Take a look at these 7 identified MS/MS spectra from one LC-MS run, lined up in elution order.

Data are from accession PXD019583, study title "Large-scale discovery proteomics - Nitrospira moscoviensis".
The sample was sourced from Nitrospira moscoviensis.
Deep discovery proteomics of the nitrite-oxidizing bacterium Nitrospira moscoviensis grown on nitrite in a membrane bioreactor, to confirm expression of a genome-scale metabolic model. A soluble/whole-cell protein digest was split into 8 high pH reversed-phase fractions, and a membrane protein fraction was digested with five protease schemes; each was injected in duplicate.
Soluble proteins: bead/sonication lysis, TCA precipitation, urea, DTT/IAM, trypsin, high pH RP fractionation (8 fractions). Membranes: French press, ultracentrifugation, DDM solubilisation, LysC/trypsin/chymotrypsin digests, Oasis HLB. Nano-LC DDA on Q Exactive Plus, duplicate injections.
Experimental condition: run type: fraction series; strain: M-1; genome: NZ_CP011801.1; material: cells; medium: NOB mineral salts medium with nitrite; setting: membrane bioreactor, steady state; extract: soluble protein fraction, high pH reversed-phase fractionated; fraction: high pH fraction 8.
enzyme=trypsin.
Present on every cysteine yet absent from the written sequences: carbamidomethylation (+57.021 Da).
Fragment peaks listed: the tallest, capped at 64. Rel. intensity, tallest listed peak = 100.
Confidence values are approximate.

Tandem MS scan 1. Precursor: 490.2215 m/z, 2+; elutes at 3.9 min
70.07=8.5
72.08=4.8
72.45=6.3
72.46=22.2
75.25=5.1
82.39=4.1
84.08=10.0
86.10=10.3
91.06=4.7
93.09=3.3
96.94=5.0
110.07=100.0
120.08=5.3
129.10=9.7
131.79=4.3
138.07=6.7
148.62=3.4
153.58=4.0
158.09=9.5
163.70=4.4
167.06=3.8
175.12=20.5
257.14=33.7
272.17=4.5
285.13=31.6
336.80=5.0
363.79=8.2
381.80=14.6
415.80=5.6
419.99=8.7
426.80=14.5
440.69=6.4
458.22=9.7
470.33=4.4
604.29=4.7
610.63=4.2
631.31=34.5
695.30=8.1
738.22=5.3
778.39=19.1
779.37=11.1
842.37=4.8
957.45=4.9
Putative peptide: HFGM[Oxidation]TAGSR
Chance of being right: 90%
Close rivals: none in contention
Elemental formula: C40H62N14O13S; Share of listed intensity explained: 55%; Backbone bonds with an ion: 3 of 8; Organism: Nitrospira moscoviensis; Stretches of unproven order: G3-S8
Marked peaks:
70.07=8.5 [unassigned]
72.08=4.8 [unassigned]
72.45=6.3 [unassigned]
72.46=22.2 [unassigned]
75.25=5.1 [unassigned]
82.39=4.1 [unassigned]
84.08=10.0 [unassigned]
86.10=10.3 [unassigned]
91.06=4.7 [unassigned]
93.09=3.3 [unassigned]
96.94=5.0 [unassigned]
110.07=100.0 [immonium H]
120.08=5.3 [immonium F]
129.10=9.7 [unassigned]
131.79=4.3 [unassigned]
138.07=6.7 [unassigned]
148.62=3.4 [unassigned]
153.58=4.0 [unassigned]
158.09=9.5 [y1-17]
163.70=4.4 [unassigned]
167.06=3.8 [unassigned]
175.12=20.5 [y1]
257.14=33.7 [a2]
272.17=4.5 [unassigned]
285.13=31.6 [b2]
336.80=5.0 [unassigned]
363.79=8.2 [unassigned]
381.80=14.6 [unassigned]
415.80=5.6 [unassigned]
419.99=8.7 [unassigned]
426.80=14.5 [unassigned]
440.69=6.4 [unassigned]
458.22=9.7 [prec-64^2+]
470.33=4.4 [unassigned]
604.29=4.7 [unassigned]
610.63=4.2 [unassigned]
631.31=34.5 [y7-64]
695.30=8.1 [y7]
738.22=5.3 [unassigned]
778.39=19.1 [y8-64]
779.37=11.1 [unassigned]
842.37=4.8 [y8]
957.45=4.9 [unassigned]

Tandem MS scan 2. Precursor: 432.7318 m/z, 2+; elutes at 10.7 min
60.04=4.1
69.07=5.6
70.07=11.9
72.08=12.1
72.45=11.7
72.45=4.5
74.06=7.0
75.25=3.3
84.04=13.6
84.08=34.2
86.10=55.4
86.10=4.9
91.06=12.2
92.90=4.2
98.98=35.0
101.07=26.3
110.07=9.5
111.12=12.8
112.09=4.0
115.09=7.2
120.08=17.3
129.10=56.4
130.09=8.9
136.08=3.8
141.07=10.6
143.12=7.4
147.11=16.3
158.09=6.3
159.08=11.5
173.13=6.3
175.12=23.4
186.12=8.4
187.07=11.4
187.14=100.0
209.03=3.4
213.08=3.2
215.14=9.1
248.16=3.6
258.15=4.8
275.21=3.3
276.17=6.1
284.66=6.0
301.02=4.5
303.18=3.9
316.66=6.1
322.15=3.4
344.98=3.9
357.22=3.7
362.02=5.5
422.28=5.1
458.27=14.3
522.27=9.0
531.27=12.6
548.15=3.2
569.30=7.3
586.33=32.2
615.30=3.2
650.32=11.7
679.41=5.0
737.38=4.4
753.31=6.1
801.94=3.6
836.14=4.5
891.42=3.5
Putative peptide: TLQTVM[Oxidation]R
Chance of being right: 95%
Close rivals: none in contention
Elemental formula: C35H65N11O12S; Share of listed intensity explained: 44%; Backbone bonds with an ion: 4 of 6; Organism: Nitrospira moscoviensis; Stretches of unproven order: T1-L2, T4-V5
Marked peaks:
60.04=4.1 [unassigned]
69.07=5.6 [unassigned]
70.07=11.9 [unassigned]
72.08=12.1 [immonium V]
72.45=11.7 [unassigned]
72.45=4.5 [unassigned]
74.06=7.0 [a1]
75.25=3.3 [unassigned]
84.04=13.6 [immonium Q-17]
84.08=34.2 [unassigned]
86.10=55.4 [immonium L/I]
86.10=4.9 [unassigned]
91.06=12.2 [unassigned]
92.90=4.2 [unassigned]
98.98=35.0 [unassigned]
101.07=26.3 [immonium Q]
110.07=9.5 [unassigned]
111.12=12.8 [unassigned]
112.09=4.0 [immonium R-17]
115.09=7.2 [unassigned]
120.08=17.3 [unassigned]
129.10=56.4 [unassigned]
130.09=8.9 [unassigned]
136.08=3.8 [unassigned]
141.07=10.6 [unassigned]
143.12=7.4 [unassigned]
147.11=16.3 [unassigned]
158.09=6.3 [y1-17]
159.08=11.5 [unassigned]
173.13=6.3 [unassigned]
175.12=23.4 [y1]
186.12=8.4 [unassigned]
187.07=11.4 [unassigned]
187.14=100.0 [a2]
209.03=3.4 [unassigned]
213.08=3.2 [unassigned]
215.14=9.1 [b2]
248.16=3.6 [unassigned]
258.15=4.8 [unassigned]
275.21=3.3 [unassigned]
276.17=6.1 [unassigned]
284.66=6.0 [unassigned]
301.02=4.5 [unassigned]
303.18=3.9 [unassigned]
316.66=6.1 [y5-18^2+]
322.15=3.4 [y2]
344.98=3.9 [unassigned]
357.22=3.7 [y3-64]
362.02=5.5 [unassigned]
422.28=5.1 [unassigned]
458.27=14.3 [y4-64]
522.27=9.0 [y4]
531.27=12.6 [unassigned]
548.15=3.2 [unassigned]
569.30=7.3 [unassigned]
586.33=32.2 [y5-64]
615.30=3.2 [unassigned]
650.32=11.7 [y5]
679.41=5.0 [unassigned]
737.38=4.4 [unassigned]
753.31=6.1 [unassigned]
801.94=3.6 [unassigned]
836.14=4.5 [unassigned]
891.42=3.5 [unassigned]

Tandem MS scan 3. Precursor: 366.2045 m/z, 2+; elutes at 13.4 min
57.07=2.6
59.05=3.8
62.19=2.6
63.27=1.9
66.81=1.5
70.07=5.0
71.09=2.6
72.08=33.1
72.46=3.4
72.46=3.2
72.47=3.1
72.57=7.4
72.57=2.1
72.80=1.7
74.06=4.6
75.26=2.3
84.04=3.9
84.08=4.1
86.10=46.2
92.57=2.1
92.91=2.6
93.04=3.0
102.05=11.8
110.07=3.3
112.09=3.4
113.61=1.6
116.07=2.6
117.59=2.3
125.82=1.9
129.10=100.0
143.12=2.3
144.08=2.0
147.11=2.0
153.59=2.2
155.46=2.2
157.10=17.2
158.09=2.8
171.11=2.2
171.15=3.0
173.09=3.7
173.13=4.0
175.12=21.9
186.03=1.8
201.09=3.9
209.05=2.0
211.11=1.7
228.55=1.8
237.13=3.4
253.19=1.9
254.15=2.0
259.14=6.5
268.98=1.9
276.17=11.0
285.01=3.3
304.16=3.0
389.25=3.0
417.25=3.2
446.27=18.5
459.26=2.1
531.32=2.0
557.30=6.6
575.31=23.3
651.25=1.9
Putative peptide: GVEGITR
Chance of being right: 99%
Close rivals: none in contention
Elemental formula: C30H54N10O11; Share of listed intensity explained: 71%; Backbone bonds with an ion: 5 of 6; Organism: Nitrospira moscoviensis; Stretches of unproven order: G1-V2
Marked peaks:
57.07=2.6 [unassigned]
59.05=3.8 [unassigned]
62.19=2.6 [unassigned]
63.27=1.9 [unassigned]
66.81=1.5 [unassigned]
70.07=5.0 [unassigned]
71.09=2.6 [unassigned]
72.08=33.1 [immonium V]
72.46=3.4 [unassigned]
72.46=3.2 [unassigned]
72.47=3.1 [unassigned]
72.57=7.4 [unassigned]
72.57=2.1 [unassigned]
72.80=1.7 [unassigned]
74.06=4.6 [immonium T]
75.26=2.3 [unassigned]
84.04=3.9 [immonium E-18]
84.08=4.1 [unassigned]
86.10=46.2 [immonium L/I]
92.57=2.1 [unassigned]
92.91=2.6 [unassigned]
93.04=3.0 [unassigned]
102.05=11.8 [immonium E]
110.07=3.3 [unassigned]
112.09=3.4 [immonium R-17]
113.61=1.6 [unassigned]
116.07=2.6 [unassigned]
117.59=2.3 [unassigned]
125.82=1.9 [unassigned]
129.10=100.0 [a2]
143.12=2.3 [int(GI-28)]
144.08=2.0 [unassigned]
147.11=2.0 [unassigned]
153.59=2.2 [unassigned]
155.46=2.2 [unassigned]
157.10=17.2 [b2]
158.09=2.8 [y1-17]
171.11=2.2 [int(GI)]
171.15=3.0 [unassigned]
173.09=3.7 [unassigned]
173.13=4.0 [unassigned]
175.12=21.9 [y1]
186.03=1.8 [unassigned]
201.09=3.9 [unassigned]
209.05=2.0 [unassigned]
211.11=1.7 [unassigned]
228.55=1.8 [unassigned]
237.13=3.4 [unassigned]
253.19=1.9 [unassigned]
254.15=2.0 [unassigned]
259.14=6.5 [y2-17]
268.98=1.9 [unassigned]
276.17=11.0 [y2]
285.01=3.3 [unassigned]
304.16=3.0 [unassigned]
389.25=3.0 [y3]
417.25=3.2 [unassigned]
446.27=18.5 [y4]
459.26=2.1 [unassigned]
531.32=2.0 [unassigned]
557.30=6.6 [unassigned]
575.31=23.3 [y5]
651.25=1.9 [unassigned]

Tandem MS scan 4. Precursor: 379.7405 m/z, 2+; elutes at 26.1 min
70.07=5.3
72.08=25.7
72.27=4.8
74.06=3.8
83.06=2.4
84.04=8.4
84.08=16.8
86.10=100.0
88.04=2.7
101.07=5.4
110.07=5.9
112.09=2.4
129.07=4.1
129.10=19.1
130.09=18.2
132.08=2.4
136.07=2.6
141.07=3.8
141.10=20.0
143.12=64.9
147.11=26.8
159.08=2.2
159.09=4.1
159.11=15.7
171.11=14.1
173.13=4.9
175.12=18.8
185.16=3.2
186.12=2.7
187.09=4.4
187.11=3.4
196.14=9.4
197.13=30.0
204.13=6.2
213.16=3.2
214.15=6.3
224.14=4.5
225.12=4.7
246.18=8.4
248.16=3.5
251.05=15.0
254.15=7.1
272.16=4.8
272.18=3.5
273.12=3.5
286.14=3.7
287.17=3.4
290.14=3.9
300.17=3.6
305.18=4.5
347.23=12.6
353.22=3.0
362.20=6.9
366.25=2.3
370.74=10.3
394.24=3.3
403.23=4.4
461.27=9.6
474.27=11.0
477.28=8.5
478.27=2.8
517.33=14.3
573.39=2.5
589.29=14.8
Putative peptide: QLGLTVK
Chance of being right: 90%
Close rivals: none in contention
Elemental formula: C34H63N9O10; Share of listed intensity explained: 46%; Backbone bonds with an ion: 4 of 6; Organism: Nitrospira moscoviensis; Stretches of unproven order: Q1-L2, G3-L4
Marked peaks:
70.07=5.3 [unassigned]
72.08=25.7 [immonium V]
72.27=4.8 [unassigned]
74.06=3.8 [immonium T]
83.06=2.4 [unassigned]
84.04=8.4 [immonium Q-17]
84.08=16.8 [immonium K-17]
86.10=100.0 [immonium L/I]
88.04=2.7 [unassigned]
101.07=5.4 [a1]
110.07=5.9 [unassigned]
112.09=2.4 [unassigned]
129.07=4.1 [unassigned]
129.10=19.1 [y1-18]
130.09=18.2 [y1-17]
132.08=2.4 [unassigned]
136.07=2.6 [unassigned]
141.07=3.8 [unassigned]
141.10=20.0 [unassigned]
143.12=64.9 [unassigned]
147.11=26.8 [y1]
159.08=2.2 [unassigned]
159.09=4.1 [unassigned]
159.11=15.7 [unassigned]
171.11=14.1 [unassigned]
173.13=4.9 [unassigned]
175.12=18.8 [unassigned]
185.16=3.2 [unassigned]
186.12=2.7 [unassigned]
187.09=4.4 [unassigned]
187.11=3.4 [unassigned]
196.14=9.4 [unassigned]
197.13=30.0 [unassigned]
204.13=6.2 [unassigned]
213.16=3.2 [unassigned]
214.15=6.3 [a2]
224.14=4.5 [b2-18]
225.12=4.7 [b2-17]
246.18=8.4 [y2]
248.16=3.5 [unassigned]
251.05=15.0 [unassigned]
254.15=7.1 [int(GLT-18)]
272.16=4.8 [int(GLT)]
272.18=3.5 [unassigned]
273.12=3.5 [unassigned]
286.14=3.7 [unassigned]
287.17=3.4 [unassigned]
290.14=3.9 [unassigned]
300.17=3.6 [unassigned]
305.18=4.5 [unassigned]
347.23=12.6 [y3]
353.22=3.0 [unassigned]
362.20=6.9 [unassigned]
366.25=2.3 [unassigned]
370.74=10.3 [prec-18^2+]
394.24=3.3 [b4-18]
403.23=4.4 [unassigned]
461.27=9.6 [unassigned]
474.27=11.0 [unassigned]
477.28=8.5 [unassigned]
478.27=2.8 [unassigned]
517.33=14.3 [y5]
573.39=2.5 [unassigned]
589.29=14.8 [unassigned]

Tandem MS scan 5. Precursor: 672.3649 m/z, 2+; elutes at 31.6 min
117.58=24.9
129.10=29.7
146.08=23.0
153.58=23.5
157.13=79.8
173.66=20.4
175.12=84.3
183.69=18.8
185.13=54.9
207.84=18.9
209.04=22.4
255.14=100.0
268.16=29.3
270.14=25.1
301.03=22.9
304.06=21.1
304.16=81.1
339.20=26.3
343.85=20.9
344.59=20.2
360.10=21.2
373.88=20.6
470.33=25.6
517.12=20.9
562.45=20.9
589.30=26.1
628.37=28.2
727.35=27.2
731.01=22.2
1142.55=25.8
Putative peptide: AITAVIADREER
Chance of being right: 90%
Close rivals: none in contention
Elemental formula: C56H98N18O20; Share of listed intensity explained: 39%; Backbone bonds with an ion: 4 of 11; Organism: Nitrospira moscoviensis; Stretches of unproven order: A1-I2, T3-D8, R9-E10
Marked peaks:
117.58=24.9 [unassigned]
129.10=29.7 [unassigned]
146.08=23.0 [unassigned]
153.58=23.5 [unassigned]
157.13=79.8 [a2]
173.66=20.4 [unassigned]
175.12=84.3 [y1]
183.69=18.8 [unassigned]
185.13=54.9 [b2]
207.84=18.9 [unassigned]
209.04=22.4 [unassigned]
255.14=100.0 [unassigned]
268.16=29.3 [b3-18]
270.14=25.1 [unassigned]
301.03=22.9 [unassigned]
304.06=21.1 [unassigned]
304.16=81.1 [y2]
339.20=26.3 [b4-18]
343.85=20.9 [unassigned]
344.59=20.2 [unassigned]
360.10=21.2 [unassigned]
373.88=20.6 [unassigned]
470.33=25.6 [unassigned]
517.12=20.9 [unassigned]
562.45=20.9 [unassigned]
589.30=26.1 [y4]
628.37=28.2 [unassigned]
727.35=27.2 [unassigned]
731.01=22.2 [unassigned]
1142.55=25.8 [unassigned]

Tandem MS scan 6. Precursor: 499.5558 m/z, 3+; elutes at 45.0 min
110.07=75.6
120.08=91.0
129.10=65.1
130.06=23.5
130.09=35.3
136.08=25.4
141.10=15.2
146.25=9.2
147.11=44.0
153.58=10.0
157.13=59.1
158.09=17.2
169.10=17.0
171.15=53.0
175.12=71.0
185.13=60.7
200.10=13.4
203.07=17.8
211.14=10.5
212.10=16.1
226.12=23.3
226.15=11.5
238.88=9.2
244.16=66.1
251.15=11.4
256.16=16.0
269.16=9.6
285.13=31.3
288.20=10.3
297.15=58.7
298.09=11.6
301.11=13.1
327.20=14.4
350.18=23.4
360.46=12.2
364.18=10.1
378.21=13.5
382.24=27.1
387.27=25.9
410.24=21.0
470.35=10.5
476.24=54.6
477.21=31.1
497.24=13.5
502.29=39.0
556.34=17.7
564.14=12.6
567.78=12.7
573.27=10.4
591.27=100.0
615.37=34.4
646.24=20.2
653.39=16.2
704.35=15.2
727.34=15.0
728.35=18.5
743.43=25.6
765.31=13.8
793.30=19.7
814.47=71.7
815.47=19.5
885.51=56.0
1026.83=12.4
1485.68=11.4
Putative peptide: FHCSNFIDSVDR
Chance of being right: 99%
Close rivals: none in contention
Elemental formula: C64H93N19O21S; Share of listed intensity explained: 29%; Backbone bonds with an ion: 6 of 11; Organism: Nitrospira moscoviensis; Stretches of unproven order: F1-H2, C3-N5, S9-D11
Marked peaks:
110.07=75.6 [immonium H]
120.08=91.0 [immonium F]
129.10=65.1 [unassigned]
130.06=23.5 [unassigned]
130.09=35.3 [unassigned]
136.08=25.4 [unassigned]
141.10=15.2 [unassigned]
146.25=9.2 [unassigned]
147.11=44.0 [unassigned]
153.58=10.0 [unassigned]
157.13=59.1 [unassigned]
158.09=17.2 [y1-17]
169.10=17.0 [unassigned]
171.15=53.0 [unassigned]
175.12=71.0 [y1]
185.13=60.7 [unassigned]
200.10=13.4 [unassigned]
203.07=17.8 [unassigned]
211.14=10.5 [unassigned]
212.10=16.1 [unassigned]
226.12=23.3 [unassigned]
226.15=11.5 [unassigned]
238.88=9.2 [unassigned]
244.16=66.1 [unassigned]
251.15=11.4 [unassigned]
256.16=16.0 [unassigned]
269.16=9.6 [unassigned]
285.13=31.3 [b2]
288.20=10.3 [unassigned]
297.15=58.7 [unassigned]
298.09=11.6 [unassigned]
301.11=13.1 [unassigned]
327.20=14.4 [unassigned]
350.18=23.4 [unassigned]
360.46=12.2 [unassigned]
364.18=10.1 [unassigned]
378.21=13.5 [unassigned]
382.24=27.1 [unassigned]
387.27=25.9 [unassigned]
410.24=21.0 [unassigned]
470.35=10.5 [unassigned]
476.24=54.6 [y4]
477.21=31.1 [unassigned]
497.24=13.5 [unassigned]
502.29=39.0 [unassigned]
556.34=17.7 [unassigned]
564.14=12.6 [unassigned]
567.78=12.7 [unassigned]
573.27=10.4 [y5-18]
591.27=100.0 [y5]
615.37=34.4 [unassigned]
646.24=20.2 [b5]
653.39=16.2 [unassigned]
704.35=15.2 [y6]
727.34=15.0 [unassigned]
728.35=18.5 [unassigned]
743.43=25.6 [unassigned]
765.31=13.8 [a6]
793.30=19.7 [b6]
814.47=71.7 [unassigned]
815.47=19.5 [unassigned]
885.51=56.0 [unassigned]
1026.83=12.4 [unassigned]
1485.68=11.4 [unassigned]

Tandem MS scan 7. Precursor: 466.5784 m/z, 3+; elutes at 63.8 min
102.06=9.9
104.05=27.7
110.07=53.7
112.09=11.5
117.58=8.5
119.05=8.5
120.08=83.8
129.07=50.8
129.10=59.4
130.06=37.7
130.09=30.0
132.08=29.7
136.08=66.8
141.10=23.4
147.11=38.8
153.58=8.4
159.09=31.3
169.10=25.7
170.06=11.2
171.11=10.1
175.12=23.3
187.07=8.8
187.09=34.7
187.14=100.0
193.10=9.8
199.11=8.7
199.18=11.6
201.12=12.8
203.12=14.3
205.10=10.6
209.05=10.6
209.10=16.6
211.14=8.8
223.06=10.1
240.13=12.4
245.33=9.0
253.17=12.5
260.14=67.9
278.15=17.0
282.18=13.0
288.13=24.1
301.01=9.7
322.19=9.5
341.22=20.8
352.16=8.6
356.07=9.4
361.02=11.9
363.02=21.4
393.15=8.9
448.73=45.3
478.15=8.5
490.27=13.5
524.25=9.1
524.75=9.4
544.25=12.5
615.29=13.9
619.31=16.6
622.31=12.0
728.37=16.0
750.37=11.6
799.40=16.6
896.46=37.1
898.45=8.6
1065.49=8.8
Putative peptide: TWTIPALAHEMK
Chance of being right: 99%
Close rivals: none in contention
Elemental formula: C64H100N16O17S; Share of listed intensity explained: 39%; Backbone bonds with an ion: 8 of 11; Organism: Nitrospira moscoviensis; Stretches of unproven order: T1-W2, T3-I4, H9-E10
Marked peaks:
102.06=9.9 [immonium E]
104.05=27.7 [immonium M]
110.07=53.7 [immonium H]
112.09=11.5 [unassigned]
117.58=8.5 [unassigned]
119.05=8.5 [unassigned]
120.08=83.8 [unassigned]
129.07=50.8 [unassigned]
129.10=59.4 [y1-18]
130.06=37.7 [unassigned]
130.09=30.0 [y1-17]
132.08=29.7 [unassigned]
136.08=66.8 [unassigned]
141.10=23.4 [unassigned]
147.11=38.8 [y1]
153.58=8.4 [unassigned]
159.09=31.3 [immonium W]
169.10=25.7 [unassigned]
170.06=11.2 [unassigned]
171.11=10.1 [unassigned]
175.12=23.3 [unassigned]
187.07=8.8 [unassigned]
187.09=34.7 [unassigned]
187.14=100.0 [unassigned]
193.10=9.8 [unassigned]
199.11=8.7 [unassigned]
199.18=11.6 [unassigned]
201.12=12.8 [unassigned]
203.12=14.3 [unassigned]
205.10=10.6 [unassigned]
209.05=10.6 [unassigned]
209.10=16.6 [unassigned]
211.14=8.8 [unassigned]
223.06=10.1 [unassigned]
240.13=12.4 [unassigned]
245.33=9.0 [unassigned]
253.17=12.5 [unassigned]
260.14=67.9 [a2]
278.15=17.0 [y2]
282.18=13.0 [int(IPA)]
288.13=24.1 [b2]
301.01=9.7 [unassigned]
322.19=9.5 [int(LAH)]
341.22=20.8 [unassigned]
352.16=8.6 [unassigned]
356.07=9.4 [unassigned]
361.02=11.9 [unassigned]
363.02=21.4 [unassigned]
393.15=8.9 [unassigned]
448.73=45.3 [y8^2+]
478.15=8.5 [unassigned]
490.27=13.5 [int(PALAH)]
524.25=9.1 [unassigned]
524.75=9.4 [unassigned]
544.25=12.5 [y4]
615.29=13.9 [y5]
619.31=16.6 [int(PALAHE)]
622.31=12.0 [unassigned]
728.37=16.0 [y6]
750.37=11.6 [unassigned]
799.40=16.6 [y7]
896.46=37.1 [y8]
898.45=8.6 [unassigned]
1065.49=8.8 [unassigned]